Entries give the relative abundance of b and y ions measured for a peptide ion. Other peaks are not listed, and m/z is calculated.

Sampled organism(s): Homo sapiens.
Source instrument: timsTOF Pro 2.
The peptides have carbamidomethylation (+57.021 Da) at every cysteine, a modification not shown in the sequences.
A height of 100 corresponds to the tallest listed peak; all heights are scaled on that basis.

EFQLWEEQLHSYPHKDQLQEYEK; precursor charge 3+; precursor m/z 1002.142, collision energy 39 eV
405.177 55 b3
518.261 100 b4
568.261 60 y4
704.340 49 b5
789.383 60 y12++
833.383 44 b6
901.429 62 y14++
912.921 54 b14++
1052.490 42 y8
1086.521 30 y17++
1090.484 7 b8
1244.082 42 y19++
1300.624 61 y20++

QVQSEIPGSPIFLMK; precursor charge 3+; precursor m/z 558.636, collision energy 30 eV
356.193 38 b3
391.237 57 y3
443.225 49 b4
495.278 69 y9++
538.306 57 y4
551.820 40 y10++
572.267 25 b5
685.352 52 b6
748.443 100 y6
835.475 28 y7
839.426 19 b8
892.496 47 y8
989.549 39 y9

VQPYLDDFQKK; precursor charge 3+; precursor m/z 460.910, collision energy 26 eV
228.134 23 b2
325.187 65 b3
447.240 100 y7++
488.250 28 b4
528.772 79 y8++
577.298 89 y9++
601.334 10 b5
665.362 21 y5
780.389 48 y6
893.473 32 y7
1056.536 38 y8

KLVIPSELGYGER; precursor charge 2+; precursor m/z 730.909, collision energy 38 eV
242.186 20 b2
341.255 36 b3
454.339 100 b4
524.246 28 y4
551.392 23 b5
581.268 25 y5
910.427 14 y8
1007.479 96 y9
1120.563 17 y10
1219.632 20 y11
1286.699 18 b12

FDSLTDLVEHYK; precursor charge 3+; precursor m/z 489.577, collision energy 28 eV
263.103 38 b2
394.719 37 y6++
447.235 65 y3
463.219 66 b4
502.756 100 y8++
559.298 69 y9++
576.278 87 y4
602.814 74 y10++
660.328 79 y11++
675.346 78 y5
679.293 58 b6
788.430 45 y6
792.377 68 b7
903.457 50 y7
1004.505 33 y8